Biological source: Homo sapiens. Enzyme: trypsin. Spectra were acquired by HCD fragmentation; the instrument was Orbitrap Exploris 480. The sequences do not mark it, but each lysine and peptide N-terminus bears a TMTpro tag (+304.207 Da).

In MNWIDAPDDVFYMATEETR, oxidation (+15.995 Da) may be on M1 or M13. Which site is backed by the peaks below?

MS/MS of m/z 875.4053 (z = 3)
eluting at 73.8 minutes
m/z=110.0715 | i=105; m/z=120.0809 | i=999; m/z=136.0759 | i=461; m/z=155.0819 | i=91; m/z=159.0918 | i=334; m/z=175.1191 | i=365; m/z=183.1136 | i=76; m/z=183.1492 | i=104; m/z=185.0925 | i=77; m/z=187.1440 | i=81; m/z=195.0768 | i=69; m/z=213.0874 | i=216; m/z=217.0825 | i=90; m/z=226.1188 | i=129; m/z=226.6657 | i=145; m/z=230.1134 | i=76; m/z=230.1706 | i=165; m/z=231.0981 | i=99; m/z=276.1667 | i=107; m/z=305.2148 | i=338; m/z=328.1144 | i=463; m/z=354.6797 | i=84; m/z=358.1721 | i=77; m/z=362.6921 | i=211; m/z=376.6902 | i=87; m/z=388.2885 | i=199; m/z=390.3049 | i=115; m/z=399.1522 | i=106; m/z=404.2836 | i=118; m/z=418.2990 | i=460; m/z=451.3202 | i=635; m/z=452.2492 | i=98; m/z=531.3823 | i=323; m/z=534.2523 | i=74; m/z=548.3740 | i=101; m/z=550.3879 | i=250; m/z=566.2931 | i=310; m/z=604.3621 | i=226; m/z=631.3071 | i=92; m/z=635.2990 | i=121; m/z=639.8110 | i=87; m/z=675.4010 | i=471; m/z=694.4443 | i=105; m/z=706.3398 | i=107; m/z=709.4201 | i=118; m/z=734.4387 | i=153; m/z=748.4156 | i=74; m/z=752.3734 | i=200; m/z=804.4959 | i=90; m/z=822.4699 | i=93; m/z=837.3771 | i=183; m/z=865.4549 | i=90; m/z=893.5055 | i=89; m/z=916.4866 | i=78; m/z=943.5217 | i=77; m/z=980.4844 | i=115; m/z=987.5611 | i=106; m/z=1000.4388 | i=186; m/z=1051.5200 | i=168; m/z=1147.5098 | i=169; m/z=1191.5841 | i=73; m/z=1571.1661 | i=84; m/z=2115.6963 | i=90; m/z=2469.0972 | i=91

Putting the modification on M1 matches b(2) at 566.2931, b(3) at 752.3734 and y(8) at 1000.4388; putting it on M13 does not. It is on M1, making the peptide M[+15.9949]NWIDAPDDVFYMATEETR.

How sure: confident
Assigned peaks: {"120.0809": "imm(F)", "136.0759": "imm(Y)", "159.0918": "imm(W)", "175.1191": "y(1)", "276.1667": "y(2)", "305.2148": "tag ion", "328.1144": "internal-PDD", "399.1522": "internal-DAPD", "452.2492": "b(1)", "534.2523": "y(4)", "566.2931": "b(2)", "635.2990": "y(5)", "706.3398": "y(6)", "752.3734": "b(3)", "837.3771": "y(7)", "865.4549": "b(4)", "916.4866": "b(5)-CH4SO", "980.4844": "b(5)", "1000.4388": "y(8)", "1051.5200": "b(6)", "1147.5098": "y(9)"}